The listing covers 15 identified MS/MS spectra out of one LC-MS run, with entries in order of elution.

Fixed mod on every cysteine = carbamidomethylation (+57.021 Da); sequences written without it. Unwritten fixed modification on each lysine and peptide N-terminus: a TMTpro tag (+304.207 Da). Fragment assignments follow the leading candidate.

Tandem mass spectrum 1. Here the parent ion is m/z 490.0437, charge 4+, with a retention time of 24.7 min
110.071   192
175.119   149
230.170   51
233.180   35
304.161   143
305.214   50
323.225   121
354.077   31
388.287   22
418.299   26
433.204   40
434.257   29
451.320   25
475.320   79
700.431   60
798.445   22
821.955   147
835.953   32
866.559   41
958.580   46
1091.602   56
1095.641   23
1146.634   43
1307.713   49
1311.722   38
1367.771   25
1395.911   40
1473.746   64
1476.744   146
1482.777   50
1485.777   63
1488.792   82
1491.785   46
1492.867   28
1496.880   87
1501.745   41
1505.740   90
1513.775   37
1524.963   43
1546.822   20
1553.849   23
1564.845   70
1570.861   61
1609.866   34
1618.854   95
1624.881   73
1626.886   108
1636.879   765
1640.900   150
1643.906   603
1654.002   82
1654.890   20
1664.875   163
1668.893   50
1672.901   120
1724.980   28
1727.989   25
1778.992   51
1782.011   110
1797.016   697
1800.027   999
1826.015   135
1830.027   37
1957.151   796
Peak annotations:
1957.151 parent
175.119 y(1)
304.161 y(2)
1654.002 b(6)
1091.602 y(6)
305.214 intact tag
1524.963 b(5)
866.559 b(2)
433.204 y(3)
1395.911 b(4)
434.257 b(1)
Peptide: EKPKEEER - probable, 90%

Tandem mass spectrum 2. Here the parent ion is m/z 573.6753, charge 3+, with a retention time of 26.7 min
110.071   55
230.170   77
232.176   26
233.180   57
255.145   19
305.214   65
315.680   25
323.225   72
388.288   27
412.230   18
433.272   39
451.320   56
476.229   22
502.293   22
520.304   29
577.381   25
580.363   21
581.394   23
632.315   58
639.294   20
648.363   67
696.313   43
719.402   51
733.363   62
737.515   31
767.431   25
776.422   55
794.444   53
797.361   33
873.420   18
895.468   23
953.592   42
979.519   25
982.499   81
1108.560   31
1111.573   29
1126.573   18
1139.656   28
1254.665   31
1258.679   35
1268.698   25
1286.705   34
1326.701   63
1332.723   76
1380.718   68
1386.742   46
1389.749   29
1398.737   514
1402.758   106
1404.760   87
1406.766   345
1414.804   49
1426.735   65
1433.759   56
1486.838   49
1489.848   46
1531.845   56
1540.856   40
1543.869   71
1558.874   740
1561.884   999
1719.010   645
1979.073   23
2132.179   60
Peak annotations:
1719.010 parent
982.499 y(6)
305.214 intact tag
451.320 y(1)
953.592 b(3)
737.515 b(1)
1139.656 b(5)
1268.698 b(6)
895.468 y(5)
580.363 y(2)
Peptide: KSEGEEK - probable, 90%

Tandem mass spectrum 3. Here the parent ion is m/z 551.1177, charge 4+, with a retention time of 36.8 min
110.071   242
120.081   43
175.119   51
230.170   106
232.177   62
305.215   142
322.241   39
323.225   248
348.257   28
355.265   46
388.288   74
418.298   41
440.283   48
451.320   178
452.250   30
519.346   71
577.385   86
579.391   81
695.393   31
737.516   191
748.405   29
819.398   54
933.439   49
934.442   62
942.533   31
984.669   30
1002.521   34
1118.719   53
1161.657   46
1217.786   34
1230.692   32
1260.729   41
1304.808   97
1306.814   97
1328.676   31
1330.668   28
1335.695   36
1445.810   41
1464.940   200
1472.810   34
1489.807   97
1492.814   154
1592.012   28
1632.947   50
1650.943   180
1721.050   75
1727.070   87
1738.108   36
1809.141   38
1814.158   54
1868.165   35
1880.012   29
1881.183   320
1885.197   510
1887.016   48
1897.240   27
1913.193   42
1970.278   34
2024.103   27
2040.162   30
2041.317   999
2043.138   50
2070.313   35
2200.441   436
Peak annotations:
1464.940 y(9)
737.516 b(1)
451.320 y(1)
305.215 intact tag
1118.719 b(6)
1217.786 b(7)
984.669 y(3)
Peptide: KPAAAAVTKK - probable, 90%

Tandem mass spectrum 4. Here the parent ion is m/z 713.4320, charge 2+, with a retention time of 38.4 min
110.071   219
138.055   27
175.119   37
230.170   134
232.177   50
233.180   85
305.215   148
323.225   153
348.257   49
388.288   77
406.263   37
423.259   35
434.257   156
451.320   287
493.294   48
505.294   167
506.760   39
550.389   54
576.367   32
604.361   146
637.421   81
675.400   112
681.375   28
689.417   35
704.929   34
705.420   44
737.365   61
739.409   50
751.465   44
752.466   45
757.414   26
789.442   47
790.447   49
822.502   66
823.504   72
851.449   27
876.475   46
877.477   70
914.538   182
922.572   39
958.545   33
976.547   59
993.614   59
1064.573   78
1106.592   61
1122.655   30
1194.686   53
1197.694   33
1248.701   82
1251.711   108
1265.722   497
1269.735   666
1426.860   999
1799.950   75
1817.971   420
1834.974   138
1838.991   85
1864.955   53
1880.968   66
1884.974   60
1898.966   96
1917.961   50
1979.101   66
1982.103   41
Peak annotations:
451.320 y(1)
505.294 b(2)
434.257 b(1)
305.215 intact tag
604.361 b(3)
675.400 b(4)
637.421 y(3)
822.502 y(5)
550.389 y(2)
789.442 b(5)
876.475 b(6)
751.465 y(4)
406.263 a(1)
576.367 a(3)
Peptide: EAVANSVK - confident, 99%

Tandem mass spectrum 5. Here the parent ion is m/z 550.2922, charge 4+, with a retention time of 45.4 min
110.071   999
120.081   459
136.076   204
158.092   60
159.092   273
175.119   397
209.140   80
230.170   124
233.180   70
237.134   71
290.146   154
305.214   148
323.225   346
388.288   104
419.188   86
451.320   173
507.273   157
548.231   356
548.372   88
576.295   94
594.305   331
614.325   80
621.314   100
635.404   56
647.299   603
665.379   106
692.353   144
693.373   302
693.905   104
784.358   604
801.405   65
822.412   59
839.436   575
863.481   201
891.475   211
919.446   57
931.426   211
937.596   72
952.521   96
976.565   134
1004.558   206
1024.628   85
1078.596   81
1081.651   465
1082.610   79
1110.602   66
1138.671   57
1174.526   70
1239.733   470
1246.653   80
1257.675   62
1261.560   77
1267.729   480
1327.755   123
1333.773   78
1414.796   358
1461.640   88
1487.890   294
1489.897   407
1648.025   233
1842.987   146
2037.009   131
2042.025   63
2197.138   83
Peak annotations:
110.071 imm. H
784.358 y(6)
647.299 y(5)
1267.729 b(6)
1239.733 a(6)
1081.651 b(5)
120.081 imm. F
175.119 y(1)
1414.796 b(7)
548.231 y(4)
159.092 imm. W
931.426 y(7)
290.146 y(2)
305.214 intact tag
1461.640 y(12)
419.188 y(3)
1024.628 b(4)
209.140 internal HV-CO
1261.560 y(10)
937.596 b(3)
237.134 internal HV
1174.526 y(9)
158.092 y(1)-NH3
Peptide: KAESGWFHVEEDR - confident, 99%

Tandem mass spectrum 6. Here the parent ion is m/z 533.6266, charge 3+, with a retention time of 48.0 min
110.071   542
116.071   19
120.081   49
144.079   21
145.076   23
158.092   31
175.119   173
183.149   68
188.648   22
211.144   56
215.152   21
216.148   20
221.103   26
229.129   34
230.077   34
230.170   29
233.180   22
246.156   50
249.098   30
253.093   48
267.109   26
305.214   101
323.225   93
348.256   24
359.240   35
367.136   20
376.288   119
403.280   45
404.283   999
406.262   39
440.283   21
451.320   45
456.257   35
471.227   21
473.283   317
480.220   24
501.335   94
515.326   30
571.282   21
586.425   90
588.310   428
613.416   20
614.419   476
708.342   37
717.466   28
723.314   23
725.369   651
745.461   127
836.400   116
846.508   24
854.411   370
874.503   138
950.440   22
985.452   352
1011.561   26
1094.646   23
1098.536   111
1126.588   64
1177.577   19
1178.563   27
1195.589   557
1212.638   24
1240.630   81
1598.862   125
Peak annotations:
404.283 b(1)
725.369 y(6)
1195.589 y(10)
110.071 imm. H
614.419 b(3)
588.310 y(5)
854.411 y(7)
985.452 y(8)
473.283 y(4)
175.119 y(1)
874.503 b(5)
745.461 b(4)
1598.862 parent
376.288 a(1)
836.400 y(7)-H2O
1098.536 y(9)
305.214 intact tag
501.335 b(2)
586.425 a(3)
1240.630 b(8)
183.149 internal PL-CO
1126.588 b(7)
211.144 internal PL
246.156 y(2)
253.093 internal HD
708.342 y(6)-NH3
456.257 y(4)-NH3
359.240 y(3)
229.129 y(2)-NH3
230.077 internal DN
158.092 y(1)-NH3
249.098 internal EH-H2O
717.466 a(4)
1178.563 y(10)-NH3
267.109 internal EH
1011.561 b(6)
1212.638 a(8)
846.508 a(5)
480.220 internal HDNI
723.314 internal PLMEHD
471.227 internal PLME
571.282 y(5)-NH3
367.136 internal HDN
1177.577 y(10)-H2O
Peptide: VPLMEHDNIAR - confident, 99%

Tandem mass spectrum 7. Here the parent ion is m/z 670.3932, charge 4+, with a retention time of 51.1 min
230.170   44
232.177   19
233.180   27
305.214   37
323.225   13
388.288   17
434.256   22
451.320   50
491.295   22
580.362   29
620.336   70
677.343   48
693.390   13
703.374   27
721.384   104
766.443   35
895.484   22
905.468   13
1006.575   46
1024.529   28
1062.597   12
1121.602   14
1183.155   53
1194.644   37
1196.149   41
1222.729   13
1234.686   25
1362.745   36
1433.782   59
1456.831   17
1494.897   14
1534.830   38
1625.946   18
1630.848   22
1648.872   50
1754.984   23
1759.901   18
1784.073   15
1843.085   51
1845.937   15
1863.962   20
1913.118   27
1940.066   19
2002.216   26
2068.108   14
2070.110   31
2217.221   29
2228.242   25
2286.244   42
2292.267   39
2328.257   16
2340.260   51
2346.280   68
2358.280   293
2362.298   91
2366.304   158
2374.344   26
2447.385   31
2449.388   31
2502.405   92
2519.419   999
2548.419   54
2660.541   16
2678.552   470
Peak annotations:
2678.552 parent
451.320 y(1)
677.343 b(3)
305.214 intact tag
766.443 y(3)
580.362 y(2)
1024.529 y(5)
1913.118 b(8)
2002.216 y(8)
2228.242 b(10)
434.256 b(1)
895.484 y(4)
1456.831 y(6)
1784.073 b(7)
1222.729 b(5)
Peptide: EQDKLKEEWEK - probable, 90%

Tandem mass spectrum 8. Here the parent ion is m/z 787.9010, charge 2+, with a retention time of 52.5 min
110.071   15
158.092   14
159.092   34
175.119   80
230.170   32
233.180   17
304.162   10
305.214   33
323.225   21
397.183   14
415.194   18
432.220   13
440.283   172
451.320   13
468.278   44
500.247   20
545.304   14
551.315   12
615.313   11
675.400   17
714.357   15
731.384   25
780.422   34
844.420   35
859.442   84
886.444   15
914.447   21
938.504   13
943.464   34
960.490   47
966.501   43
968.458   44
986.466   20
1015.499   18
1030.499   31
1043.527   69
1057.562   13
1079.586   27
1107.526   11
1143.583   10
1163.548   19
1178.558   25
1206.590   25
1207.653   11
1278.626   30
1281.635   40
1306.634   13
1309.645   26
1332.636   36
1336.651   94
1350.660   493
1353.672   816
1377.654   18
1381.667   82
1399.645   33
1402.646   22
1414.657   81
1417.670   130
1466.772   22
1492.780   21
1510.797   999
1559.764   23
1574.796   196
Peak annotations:
1574.796 parent
440.283 a(1)
859.442 y(6)
175.119 y(1)
1043.527 y(8)-CH4SO
960.490 y(7)
468.278 b(1)
966.501 b(5)-CH4SO
844.420 b(4)
780.422 b(4)-CH4SO
159.092 imm. W
943.464 y(7)-NH3
305.214 intact tag
1030.499 b(5)
1079.586 b(6)-CH4SO
731.384 y(5)
415.194 y(3)-NH3
714.357 y(5)-NH3
545.304 y(4)
158.092 y(1)-NH3
432.220 y(3)
551.315 b(2)-CH4SO
615.313 b(2)
1107.526 y(8)
1143.583 b(6)
304.162 y(2)
Peptide: YM[+15.9949]TQWIQER - confident, 99%

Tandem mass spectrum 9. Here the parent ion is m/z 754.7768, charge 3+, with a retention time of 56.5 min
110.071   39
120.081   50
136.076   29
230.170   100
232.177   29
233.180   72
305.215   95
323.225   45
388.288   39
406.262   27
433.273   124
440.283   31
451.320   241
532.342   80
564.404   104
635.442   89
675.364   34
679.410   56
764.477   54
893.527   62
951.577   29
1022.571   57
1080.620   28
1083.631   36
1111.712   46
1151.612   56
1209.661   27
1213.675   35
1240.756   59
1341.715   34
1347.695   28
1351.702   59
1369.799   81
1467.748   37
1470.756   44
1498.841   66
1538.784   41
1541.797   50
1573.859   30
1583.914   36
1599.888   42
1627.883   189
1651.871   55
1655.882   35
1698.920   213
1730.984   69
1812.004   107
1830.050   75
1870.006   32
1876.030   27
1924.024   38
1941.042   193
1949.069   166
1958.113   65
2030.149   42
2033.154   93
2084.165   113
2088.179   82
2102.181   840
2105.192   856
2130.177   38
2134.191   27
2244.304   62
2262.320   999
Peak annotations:
2262.320 parent
451.320 y(1)
1698.920 b(9)
1627.883 b(8)
433.273 b(1)
1812.004 b(10)
564.404 y(2)
305.215 intact tag
635.442 y(3)
1369.799 b(6)
532.342 b(2)
1830.050 y(10)
1730.984 y(9)
1498.841 b(7)
893.527 y(5)
1240.756 b(5)
1022.571 y(6)
1151.612 y(7)
679.410 b(3)
764.477 y(4)
120.081 imm. F
1111.712 b(4)
1599.888 a(8)
1583.914 y(8)
Peptide: QVFKEEEEAIK - confident, 99%

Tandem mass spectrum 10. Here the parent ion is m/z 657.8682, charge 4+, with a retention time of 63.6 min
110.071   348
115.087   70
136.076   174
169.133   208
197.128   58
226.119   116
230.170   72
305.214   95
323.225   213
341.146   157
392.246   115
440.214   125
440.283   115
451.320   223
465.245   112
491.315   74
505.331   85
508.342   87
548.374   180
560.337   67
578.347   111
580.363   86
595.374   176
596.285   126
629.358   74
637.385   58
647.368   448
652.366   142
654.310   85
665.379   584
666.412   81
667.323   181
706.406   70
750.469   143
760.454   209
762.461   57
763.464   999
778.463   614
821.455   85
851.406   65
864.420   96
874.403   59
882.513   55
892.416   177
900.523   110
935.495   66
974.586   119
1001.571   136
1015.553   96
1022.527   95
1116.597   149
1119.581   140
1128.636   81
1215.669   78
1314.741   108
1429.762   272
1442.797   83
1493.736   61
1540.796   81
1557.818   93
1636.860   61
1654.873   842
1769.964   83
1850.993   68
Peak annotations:
763.464 y(5)
1654.873 y(13)
778.463 b(5)
665.379 b(4)
647.368 b(4)-H2O
110.071 imm. H
1429.762 y(11)
451.320 y(1)
760.454 b(5)-H2O
169.133 internal PV-CO
595.374 y(3)
341.146 internal PQD
1116.597 y(8)
750.469 a(5)
1001.571 y(7)
440.214 internal VPQD
974.586 b(7)
226.119 internal PQ
392.246 b(1)
578.347 b(3)
900.523 y(6)
305.214 intact tag
1557.818 y(12)
508.342 y(2)
654.310 internal PQDVVD
1540.796 y(12)-NH3
666.412 y(4)
1215.669 y(9)
491.315 b(2)
1850.993 y(15)
560.337 b(3)-H2O
1636.860 y(13)-H2O
637.385 a(4)
197.128 internal PV
882.513 y(6)-H2O
Peptide: SVSSIPVPQDVVDTHPASGK - confident, 99%

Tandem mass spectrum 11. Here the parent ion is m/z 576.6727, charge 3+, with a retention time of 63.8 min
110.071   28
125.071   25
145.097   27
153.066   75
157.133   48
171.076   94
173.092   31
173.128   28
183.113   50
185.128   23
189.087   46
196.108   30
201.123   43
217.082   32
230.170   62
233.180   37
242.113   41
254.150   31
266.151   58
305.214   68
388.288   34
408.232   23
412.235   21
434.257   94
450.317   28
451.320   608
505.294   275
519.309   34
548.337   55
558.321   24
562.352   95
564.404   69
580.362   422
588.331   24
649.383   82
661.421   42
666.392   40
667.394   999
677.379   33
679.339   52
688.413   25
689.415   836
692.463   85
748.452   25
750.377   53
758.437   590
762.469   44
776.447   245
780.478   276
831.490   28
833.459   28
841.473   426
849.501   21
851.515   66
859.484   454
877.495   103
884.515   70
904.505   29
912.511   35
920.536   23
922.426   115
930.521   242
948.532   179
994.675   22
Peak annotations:
667.394 y(3)
689.415 b(4)
451.320 y(1)
758.437 b(5)-H2O
859.484 b(6)-H2O
580.362 y(2)
780.478 y(4)
505.294 b(2)
776.447 b(5)
930.521 b(7)-H2O
948.532 b(7)
877.495 b(6)
562.352 y(2)-H2O
171.076 internal ST-H2O
434.257 b(1)
649.383 y(3)-H2O
305.214 intact tag
851.515 y(5)
548.337 a(3)
183.113 internal LS-H2O
157.133 internal AL-CO
189.087 internal ST
762.469 y(4)-H2O
201.123 internal LS
661.421 a(4)
217.082 internal SE
173.092 internal TA
173.128 internal LS-CO
145.097 internal TA-CO
748.452 a(5)
558.321 b(3)-H2O
920.536 a(7)
185.128 internal AL
849.501 a(6)
Peptide: EAALSTALSEK - confident, 99%

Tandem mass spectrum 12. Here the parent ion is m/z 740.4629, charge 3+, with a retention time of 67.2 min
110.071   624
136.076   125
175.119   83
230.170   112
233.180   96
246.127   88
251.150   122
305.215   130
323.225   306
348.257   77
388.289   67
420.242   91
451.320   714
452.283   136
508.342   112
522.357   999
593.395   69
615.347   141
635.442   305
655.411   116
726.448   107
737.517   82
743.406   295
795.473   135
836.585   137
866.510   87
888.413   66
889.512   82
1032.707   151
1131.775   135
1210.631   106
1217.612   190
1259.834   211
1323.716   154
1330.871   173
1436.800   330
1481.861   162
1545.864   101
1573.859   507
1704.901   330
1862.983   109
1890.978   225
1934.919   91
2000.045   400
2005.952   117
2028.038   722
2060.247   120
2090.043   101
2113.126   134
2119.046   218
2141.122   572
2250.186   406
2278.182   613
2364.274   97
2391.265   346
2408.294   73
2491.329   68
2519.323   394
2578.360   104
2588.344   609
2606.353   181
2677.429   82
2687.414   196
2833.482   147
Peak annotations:
451.320 y(1)
1259.834 b(6)
1330.871 b(7)
1032.707 b(4)
836.585 b(2)
1131.775 b(5)
305.215 intact tag
136.076 imm. Y
655.411 y(3)
508.342 y(2)
726.448 y(4)
889.512 y(5)
737.517 b(1)
Peptide: KVPVVQAYAFGK - confident, 99%

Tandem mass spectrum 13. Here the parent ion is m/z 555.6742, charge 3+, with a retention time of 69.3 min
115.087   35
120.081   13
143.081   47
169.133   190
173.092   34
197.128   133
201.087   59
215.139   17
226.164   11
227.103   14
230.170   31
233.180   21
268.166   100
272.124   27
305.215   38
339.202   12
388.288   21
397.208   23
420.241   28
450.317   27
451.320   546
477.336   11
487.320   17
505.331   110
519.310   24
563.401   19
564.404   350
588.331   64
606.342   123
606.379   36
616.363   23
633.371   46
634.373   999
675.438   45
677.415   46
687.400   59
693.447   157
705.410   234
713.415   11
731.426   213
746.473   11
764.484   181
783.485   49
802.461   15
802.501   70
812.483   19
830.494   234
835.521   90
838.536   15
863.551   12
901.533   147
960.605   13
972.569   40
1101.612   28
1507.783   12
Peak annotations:
451.320 y(1)
564.404 y(2)
705.410 b(4)
169.133 internal VP-CO
764.484 y(4)
693.447 y(3)
901.533 b(6)
197.128 internal VP
606.342 b(3)
268.166 internal PVA
588.331 b(3)-H2O
687.400 b(4)-H2O
201.087 internal AE
677.415 a(4)
675.438 y(3)-H2O
972.569 b(7)
305.215 intact tag
173.092 internal AE-CO
1101.612 b(8)
420.241 b(1)
519.310 b(2)
397.208 internal PVAE
802.461 b(5)
960.605 y(6)
863.551 y(5)
746.473 y(4)-H2O
226.164 y(1)++
Peptide: DVSVPVAEIK - confident, 99%

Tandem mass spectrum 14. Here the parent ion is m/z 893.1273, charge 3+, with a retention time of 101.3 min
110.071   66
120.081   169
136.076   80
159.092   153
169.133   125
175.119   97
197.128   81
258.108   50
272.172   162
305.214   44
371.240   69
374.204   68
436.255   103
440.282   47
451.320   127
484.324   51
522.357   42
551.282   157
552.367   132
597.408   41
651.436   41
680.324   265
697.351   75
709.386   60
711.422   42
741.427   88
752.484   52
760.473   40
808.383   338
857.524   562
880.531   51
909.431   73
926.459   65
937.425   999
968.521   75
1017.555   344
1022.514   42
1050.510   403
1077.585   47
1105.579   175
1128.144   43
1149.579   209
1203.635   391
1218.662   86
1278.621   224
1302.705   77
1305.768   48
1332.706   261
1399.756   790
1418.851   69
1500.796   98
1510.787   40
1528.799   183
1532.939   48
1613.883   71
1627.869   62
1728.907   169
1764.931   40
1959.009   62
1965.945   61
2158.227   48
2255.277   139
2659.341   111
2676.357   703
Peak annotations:
937.425 b(5)
1399.756 y(11)
857.524 y(7)
1050.510 b(6)
1203.635 y(9)
1017.555 y(8)
808.383 b(4)
680.324 b(3)
1278.621 b(8)
1149.579 b(7)
1528.799 y(12)
272.172 y(2)
551.282 b(2)
159.092 imm. W
169.133 internal PV-CO
436.255 b(1)
175.119 y(1)
197.128 internal PV
136.076 imm. Y
1302.705 y(10)
909.431 a(5)
371.240 y(3)
1627.869 y(13)
484.324 y(4)
258.108 internal EQ
305.214 intact tag
1022.514 a(6)
597.408 y(5)
760.473 y(6)
1510.787 y(12)-H2O
Peptide: MDEQELVEPVWCPYLLVPR - confident, 99%

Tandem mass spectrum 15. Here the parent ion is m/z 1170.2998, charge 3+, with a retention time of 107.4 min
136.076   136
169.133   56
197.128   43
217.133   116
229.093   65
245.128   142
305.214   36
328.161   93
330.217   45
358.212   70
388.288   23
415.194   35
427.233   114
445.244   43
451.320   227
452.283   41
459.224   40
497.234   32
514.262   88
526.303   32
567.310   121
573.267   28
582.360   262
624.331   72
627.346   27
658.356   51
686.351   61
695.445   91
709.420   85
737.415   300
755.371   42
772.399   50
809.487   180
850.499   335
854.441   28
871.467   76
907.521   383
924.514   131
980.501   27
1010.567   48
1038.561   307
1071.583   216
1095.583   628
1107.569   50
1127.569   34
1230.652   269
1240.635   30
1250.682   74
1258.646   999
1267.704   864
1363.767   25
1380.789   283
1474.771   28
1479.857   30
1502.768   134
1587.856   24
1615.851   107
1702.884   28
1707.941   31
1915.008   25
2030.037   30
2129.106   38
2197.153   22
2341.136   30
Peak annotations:
1258.646 b(9)
1267.704 y(8)
1095.583 b(8)
907.521 b(6)
850.499 b(5)
1038.561 b(7)
737.415 b(4)
1380.789 y(9)
1230.652 a(9)
582.360 y(2)
451.320 y(1)
1071.583 y(6)
809.487 y(4)
245.128 internal PF
136.076 imm. Y
1502.768 b(11)
924.514 y(5)
567.310 b(2)
217.133 internal PF-CO
427.233 internal VNNV
1615.851 b(12)
328.161 internal VNN
695.445 y(3)
709.420 a(4)
1250.682 y(8)-NH3
624.331 b(3)
358.212 internal PFI
229.093 internal NN
686.351 internal PVFDNL
169.133 internal PV-CO
658.356 internal PFISVN
1010.567 a(7)
445.244 internal PFIS
197.128 internal PV
452.283 b(1)
459.224 internal PVFD
2129.106 b(17)
305.214 intact tag
415.194 internal SVNN
1707.941 y(12)
2030.037 b(16)
1479.857 y(10)
1240.635 b(9)-H2O
1474.771 a(11)
573.267 internal PVFDN
1702.884 b(13)
1363.767 y(9)-NH3
1587.856 a(12)
Peptide: FDGILGMGYPFISVNNVLPVFDNLMK - confident, 99%

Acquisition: Sample: Rattus norvegicus. Recorded for this sample: material: hippocampus; time: aged (70 weeks old at start); tmt mix: ethanol gavage and water gavage rats; fraction: 1. Digest: trypsin. The instrument in this experiment was Q Exactive HF.